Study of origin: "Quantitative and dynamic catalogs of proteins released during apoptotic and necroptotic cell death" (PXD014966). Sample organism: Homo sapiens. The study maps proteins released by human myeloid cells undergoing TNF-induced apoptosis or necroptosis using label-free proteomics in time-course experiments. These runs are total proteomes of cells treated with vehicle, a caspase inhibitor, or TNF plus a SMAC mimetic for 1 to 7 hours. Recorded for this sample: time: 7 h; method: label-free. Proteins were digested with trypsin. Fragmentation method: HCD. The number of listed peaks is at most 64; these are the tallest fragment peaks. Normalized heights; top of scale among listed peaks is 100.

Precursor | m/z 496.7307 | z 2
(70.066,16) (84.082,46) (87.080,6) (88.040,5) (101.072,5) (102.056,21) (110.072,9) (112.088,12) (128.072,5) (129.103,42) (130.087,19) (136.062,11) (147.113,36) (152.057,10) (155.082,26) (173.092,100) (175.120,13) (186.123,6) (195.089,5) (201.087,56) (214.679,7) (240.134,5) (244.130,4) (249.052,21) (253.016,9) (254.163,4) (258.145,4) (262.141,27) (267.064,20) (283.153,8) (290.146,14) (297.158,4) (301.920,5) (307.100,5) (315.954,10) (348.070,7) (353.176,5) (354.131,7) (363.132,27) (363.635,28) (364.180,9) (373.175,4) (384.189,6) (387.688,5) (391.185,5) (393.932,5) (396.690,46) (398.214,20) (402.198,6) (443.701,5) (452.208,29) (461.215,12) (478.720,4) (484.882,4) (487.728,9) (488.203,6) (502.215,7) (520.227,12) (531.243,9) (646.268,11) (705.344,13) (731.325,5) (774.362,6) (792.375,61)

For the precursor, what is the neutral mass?
That works out to 991.447 Da: (m/z − 1.00728) × 2.

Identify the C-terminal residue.
Lysine [K].

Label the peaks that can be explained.
y1 +K at 147.113, y2 +D at 262.141, y3 +E at 391.185, y4 +E at 520.227, y6 +GK at 705.344, y6++ at 353.176, y7 +S at 792.375, y7++ at 396.690, y8++ +E at 461.215, b2 +AE at 201.087, b7 at 731.325, y1-H2O at 129.103, y1-NH3 at 130.087, y2-H2O at 244.130, y3-H2O at 373.175, y4-H2O at 502.215, y7-H2O at 774.362, y7-H2O++ at 387.688, y8-H2O++ at 452.208, a2 at 173.092, precursor-H2O++ at 487.728, int(GK) at 186.123, int(KE-H2O) at 240.134, int(KE) at 258.145, int(ESGK) at 402.198, immonium K-NH3 at 84.082, immonium D at 88.040, immonium E at 102.056

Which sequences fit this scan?
AESGKEEDK (confidence 99%)